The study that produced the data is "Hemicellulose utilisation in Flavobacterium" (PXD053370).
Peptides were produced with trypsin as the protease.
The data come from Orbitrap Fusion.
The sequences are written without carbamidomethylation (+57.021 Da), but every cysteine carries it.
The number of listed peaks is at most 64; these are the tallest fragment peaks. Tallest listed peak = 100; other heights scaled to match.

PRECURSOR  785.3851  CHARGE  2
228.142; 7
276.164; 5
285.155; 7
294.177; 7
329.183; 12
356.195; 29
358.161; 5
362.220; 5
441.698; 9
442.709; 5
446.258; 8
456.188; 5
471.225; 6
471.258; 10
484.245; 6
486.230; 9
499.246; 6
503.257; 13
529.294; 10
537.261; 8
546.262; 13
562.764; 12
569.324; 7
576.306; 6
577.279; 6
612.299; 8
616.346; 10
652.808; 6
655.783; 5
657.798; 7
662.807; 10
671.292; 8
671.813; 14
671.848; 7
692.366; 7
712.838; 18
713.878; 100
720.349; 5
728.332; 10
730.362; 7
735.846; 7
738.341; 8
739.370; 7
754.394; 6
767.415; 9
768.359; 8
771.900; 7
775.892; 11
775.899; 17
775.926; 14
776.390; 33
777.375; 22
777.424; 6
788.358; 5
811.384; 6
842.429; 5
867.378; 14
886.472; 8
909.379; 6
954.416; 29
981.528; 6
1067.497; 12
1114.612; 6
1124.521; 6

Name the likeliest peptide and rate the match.
VQQFISENSFENK [0.90]

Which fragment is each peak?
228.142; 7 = unassigned
276.164; 5 = unassigned
285.155; 7 = unassigned
294.177; 7 = unassigned
329.183; 12 = unassigned
356.195; 29 = b3
358.161; 5 = unassigned
362.220; 5 = unassigned
441.698; 9 = unassigned
442.709; 5 = unassigned
446.258; 8 = unassigned
456.188; 5 = unassigned
471.225; 6 = unassigned
471.258; 10 = unassigned
484.245; 6 = unassigned
486.230; 9 = b4-NH3
499.246; 6 = unassigned
503.257; 13 = b4
529.294; 10 = unassigned
537.261; 8 = y4
546.262; 13 = unassigned
562.764; 12 = unassigned
569.324; 7 = unassigned
576.306; 6 = unassigned
577.279; 6 = unassigned
612.299; 8 = unassigned
616.346; 10 = b5
652.808; 6 = unassigned
655.783; 5 = unassigned
657.798; 7 = unassigned
662.807; 10 = y11-H2O²⁺
671.292; 8 = unassigned
671.813; 14 = y11²⁺
671.848; 7 = unassigned
692.366; 7 = unassigned
712.838; 18 = unassigned
713.878; 100 = unassigned
720.349; 5 = unassigned
728.332; 10 = unassigned
730.362; 7 = unassigned
735.846; 7 = y12²⁺
738.341; 8 = y6
739.370; 7 = unassigned
754.394; 6 = unassigned
767.415; 9 = unassigned
768.359; 8 = unassigned
771.900; 7 = unassigned
775.892; 11 = unassigned
775.899; 17 = unassigned
775.926; 14 = unassigned
776.390; 33 = precursor-H2O²⁺
777.375; 22 = unassigned
777.424; 6 = unassigned
788.358; 5 = unassigned
811.384; 6 = unassigned
842.429; 5 = unassigned
867.378; 14 = y7
886.472; 8 = unassigned
909.379; 6 = unassigned
954.416; 29 = y8
981.528; 6 = unassigned
1067.497; 12 = y9
1114.612; 6 = unassigned
1124.521; 6 = unassigned

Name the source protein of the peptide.
DNA polymerase III subunit epsilon (NU08_4477, A0A444VSR2, Flavobacterium anhuiense), residues 367 to 379 (other genes whose proteins hold it: 2).